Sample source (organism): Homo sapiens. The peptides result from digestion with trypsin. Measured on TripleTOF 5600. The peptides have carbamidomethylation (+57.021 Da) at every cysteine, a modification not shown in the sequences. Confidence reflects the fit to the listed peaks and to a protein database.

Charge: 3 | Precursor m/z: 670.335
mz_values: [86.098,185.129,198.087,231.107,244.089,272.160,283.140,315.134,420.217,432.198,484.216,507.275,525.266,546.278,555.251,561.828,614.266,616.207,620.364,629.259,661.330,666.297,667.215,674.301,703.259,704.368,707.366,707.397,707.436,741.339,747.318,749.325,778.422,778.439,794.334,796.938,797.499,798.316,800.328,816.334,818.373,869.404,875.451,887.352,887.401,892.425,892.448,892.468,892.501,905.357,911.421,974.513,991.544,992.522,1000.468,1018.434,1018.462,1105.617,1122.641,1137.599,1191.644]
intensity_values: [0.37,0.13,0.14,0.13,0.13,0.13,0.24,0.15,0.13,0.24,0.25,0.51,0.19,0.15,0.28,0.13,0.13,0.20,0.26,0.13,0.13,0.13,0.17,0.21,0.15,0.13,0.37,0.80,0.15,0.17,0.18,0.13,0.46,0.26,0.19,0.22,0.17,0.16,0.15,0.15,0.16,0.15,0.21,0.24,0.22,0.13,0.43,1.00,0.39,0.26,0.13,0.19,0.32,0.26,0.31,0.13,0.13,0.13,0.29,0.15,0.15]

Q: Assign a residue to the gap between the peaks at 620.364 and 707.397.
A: Between the peaks lies a gap of 87.033, matching serine (S), for which the residue mass is 87.032.

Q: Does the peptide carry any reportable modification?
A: No modification to report.

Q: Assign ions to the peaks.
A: 507.275 is y5 | 620.364 is y6 | 707.397 is y7 | 778.439 is y8 | 892.468 is y9 | 991.544 is y10 | 1191.644 is y12 | 185.129 is b2 | 272.160 is b3 | 747.318 is b8 | 1018.462 is b11 | 875.451 is y9-NH3 | 974.513 is y10-NH3 | 800.328 is b9-H2O | 1000.468 is b11-H2O | 86.098 is imm(L/I)

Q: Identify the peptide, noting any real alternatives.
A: ALSSSADDASLVNASISSSVK
How sure: secure
Could also be: none found

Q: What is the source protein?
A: Anillin (ANLN, Q9NQW6), residues 272 to 292.